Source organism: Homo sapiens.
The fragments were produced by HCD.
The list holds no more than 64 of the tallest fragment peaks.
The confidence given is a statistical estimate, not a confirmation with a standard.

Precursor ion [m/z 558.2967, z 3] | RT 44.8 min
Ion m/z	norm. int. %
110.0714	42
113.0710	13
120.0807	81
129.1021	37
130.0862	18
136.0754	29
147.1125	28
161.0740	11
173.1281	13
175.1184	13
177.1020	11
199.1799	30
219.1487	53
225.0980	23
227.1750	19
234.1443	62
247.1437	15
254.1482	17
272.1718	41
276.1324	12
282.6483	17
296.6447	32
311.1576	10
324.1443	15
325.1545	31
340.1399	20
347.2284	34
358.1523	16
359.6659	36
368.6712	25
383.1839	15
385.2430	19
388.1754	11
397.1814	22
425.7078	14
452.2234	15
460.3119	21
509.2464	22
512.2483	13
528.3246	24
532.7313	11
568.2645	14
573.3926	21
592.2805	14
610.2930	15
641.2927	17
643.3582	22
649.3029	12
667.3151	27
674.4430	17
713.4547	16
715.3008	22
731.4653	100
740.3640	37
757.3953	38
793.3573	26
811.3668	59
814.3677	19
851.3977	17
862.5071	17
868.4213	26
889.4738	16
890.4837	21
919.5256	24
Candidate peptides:
- HSLGGGTGSGMGTLLLSK	possible, 45%
- HSLGGGTGSGMGTLLISK	possible, 45%
Mass alone cannot separate the I and L versions.
Measured neutral mass: 1671.868 Da
Ions assigned (first sequence): 110.07 is imm(H); 129.10 is y1-H2O; 130.09 is y1-NH3; 147.11 is y1; 199.18 is internal-LL-CO; 225.10 is b2; 227.18 is internal-LL; 234.14 is y2; 296.64 is b7-H2O++; 325.15 is b8-H2O++; 347.23 is y3; 368.67 is b9-H2O++; 385.24 is internal-GTLL; 397.18 is b10-H2O++; 452.22 is b5; 460.31 is y4; 509.25 is b6; 573.39 is y5; 592.28 is b7-H2O; 610.29 is b7; 649.30 is b8-H2O; 667.32 is b8; 674.44 is y6; 713.45 is y7-H2O; 731.47 is y7; 793.36 is b10-H2O; 811.37 is b10; 862.51 is y8; 919.53 is y9